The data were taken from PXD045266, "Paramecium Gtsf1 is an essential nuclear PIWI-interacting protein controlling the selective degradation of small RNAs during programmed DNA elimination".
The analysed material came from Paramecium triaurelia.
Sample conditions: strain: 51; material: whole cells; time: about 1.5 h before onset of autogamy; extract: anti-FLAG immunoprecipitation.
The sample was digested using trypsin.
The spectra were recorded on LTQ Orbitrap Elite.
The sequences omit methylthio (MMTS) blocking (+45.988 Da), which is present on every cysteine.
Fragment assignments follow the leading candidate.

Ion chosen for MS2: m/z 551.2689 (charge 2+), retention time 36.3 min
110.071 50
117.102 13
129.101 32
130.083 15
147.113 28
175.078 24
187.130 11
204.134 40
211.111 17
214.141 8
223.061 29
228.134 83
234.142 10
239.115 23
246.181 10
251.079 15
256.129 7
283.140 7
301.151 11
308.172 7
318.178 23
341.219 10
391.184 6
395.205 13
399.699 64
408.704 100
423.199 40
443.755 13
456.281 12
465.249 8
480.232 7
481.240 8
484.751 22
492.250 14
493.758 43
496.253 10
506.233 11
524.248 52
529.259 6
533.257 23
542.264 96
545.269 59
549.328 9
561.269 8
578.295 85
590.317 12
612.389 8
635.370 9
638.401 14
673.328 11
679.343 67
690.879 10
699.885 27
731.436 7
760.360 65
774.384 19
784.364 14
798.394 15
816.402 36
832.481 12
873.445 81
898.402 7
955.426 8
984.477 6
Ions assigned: 147.113 (y1 +K); 204.134 (y2 +G); 318.178 (y3 +N); 481.240 (y4 +Y); 578.295 (y5 +P); 679.343 (y6 +T); 816.402 (y7 +H); 408.704 (y7++); 465.249 (y8++ +I); 493.758 (y9++ +G); 423.199 (b4); 524.248 (b5 +T); 784.364 (b7 +PY); 898.402 (b8 +N); 955.426 (b9 +G); 129.101 (y1-H2O); 301.151 (y3-NH3); 561.269 (y5-NH3); 798.394 (y7-H2O); 399.699 (y7-H2O++); 484.751 (y9-H2O++); 506.233 (b5-H2O); 395.205 (a4); 496.253 (a5); 542.264 (parent-H2O++); 239.115 (HT internal); 308.172 (GIH internal); 110.071 (imm. H)
Call: DGIHTPYNGK, probability 99%
Mods: none | Formula: C48H72N14O16 | Calculated monoisotopic mass: 1100.5251 Da | Share of listed intensity explained: 57% | Bond coverage: 9 of 9 | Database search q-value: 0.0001 | Observed mass: 1100.523 Da